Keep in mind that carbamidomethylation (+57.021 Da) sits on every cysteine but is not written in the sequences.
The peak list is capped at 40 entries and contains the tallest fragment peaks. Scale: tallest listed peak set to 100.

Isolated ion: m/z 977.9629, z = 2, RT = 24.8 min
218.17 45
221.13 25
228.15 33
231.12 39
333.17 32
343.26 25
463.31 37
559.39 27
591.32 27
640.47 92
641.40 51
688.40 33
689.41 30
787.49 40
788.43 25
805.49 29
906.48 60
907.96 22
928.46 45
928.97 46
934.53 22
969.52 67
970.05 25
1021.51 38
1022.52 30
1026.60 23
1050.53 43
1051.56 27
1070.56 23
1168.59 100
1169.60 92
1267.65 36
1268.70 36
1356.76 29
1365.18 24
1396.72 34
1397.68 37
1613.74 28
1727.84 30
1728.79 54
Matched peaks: {"218.17": "y2 +AK", "333.17": "y3 +D", "591.32": "y5 +EE", "805.49": "y7 +TL", "906.48": "y8 +T", "1021.51": "y9 +D", "1168.59": "y10 +F", "1267.65": "y11 +V", "1396.72": "y12 +E", "1727.84": "y15 +DSE", "928.46": "y16^2+ +K", "228.15": "b2 +VK", "343.26": "b3 +D", "559.39": "b5 +SE", "688.40": "b6 +E", "787.49": "b7 +V", "934.53": "b8 +F", "1022.52": "y9 isotope", "1169.60": "y10 isotope", "1268.70": "y11 isotope"}
Sequence: VKDSEEVFDTTLEEDAK
Confidence: 0.99
Modifications: none | Molecular formula: C83H131N19O35 | Mass error: +2.9 ppm | Intensity explained: 52% | Cleavages seen: 12 of 16 | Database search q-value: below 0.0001

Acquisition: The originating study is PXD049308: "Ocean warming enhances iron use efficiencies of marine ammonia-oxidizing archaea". The sample originates from Nitrosopumilus maritimus SCM1. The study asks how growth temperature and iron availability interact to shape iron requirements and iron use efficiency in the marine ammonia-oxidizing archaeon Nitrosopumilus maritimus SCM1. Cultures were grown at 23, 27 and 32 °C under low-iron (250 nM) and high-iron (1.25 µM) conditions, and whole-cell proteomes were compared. Sample details: strain: SCM1; material: whole cells; medium: trace metal clean medium with 1 mM ammonia. The peptides result from digestion with trypsin. The spectra were recorded on Orbitrap Fusion. Fragments were measured at unit resolution, so match them within 0.5 m/z.